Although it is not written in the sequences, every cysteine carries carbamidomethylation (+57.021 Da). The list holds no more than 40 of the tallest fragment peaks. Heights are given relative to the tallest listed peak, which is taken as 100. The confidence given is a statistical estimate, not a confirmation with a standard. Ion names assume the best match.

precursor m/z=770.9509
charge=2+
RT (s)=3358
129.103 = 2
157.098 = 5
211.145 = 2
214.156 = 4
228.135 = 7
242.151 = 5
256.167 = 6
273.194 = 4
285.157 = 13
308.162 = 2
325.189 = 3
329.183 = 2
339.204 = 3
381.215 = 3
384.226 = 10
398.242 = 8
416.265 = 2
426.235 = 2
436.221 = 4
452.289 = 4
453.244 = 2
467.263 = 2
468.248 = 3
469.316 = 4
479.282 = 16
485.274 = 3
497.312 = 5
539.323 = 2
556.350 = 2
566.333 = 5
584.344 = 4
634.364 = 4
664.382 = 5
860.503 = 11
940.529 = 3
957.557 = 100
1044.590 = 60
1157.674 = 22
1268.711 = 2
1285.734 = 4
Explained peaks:
416.265	y3
664.382	y5
860.503	y7
957.557	y8
479.282	y8(2+)
1044.590	y9
1157.674	y10
1285.734	y11
157.098	b2
256.167	b3
384.226	b4
497.312	b5
584.344	b6
940.529	y8-NH3
1268.711	y11-NH3
634.364	y11-H2O(2+)
566.333	b6-H2O
129.103	a2
469.316	a5
556.350	a6
214.156	int QL-CO
228.135	int VQ
242.151	int QL
285.157	int GVQ
329.183	int QLS
381.215	int SPPV
398.242	int GVQL
426.235	int QLSP
Putative peptide: VGVQLSPPVTFQLR
Reliability: firm
Modified residues: none
Calculated monoisotopic mass: 1539.8773 Da
Error: +6.4 ppm
Bonds covered: 8 of 13
Source protein: Nucleoplasmin-2 (NPM2, Q86SE8)
Neutral mass: 1539.887 Da
Order not shown by the fragments: V1-G2, P8-V9, T10-F11, Q12-R14

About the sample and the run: organism=Homo sapiens. Precursors were fragmented using HCD.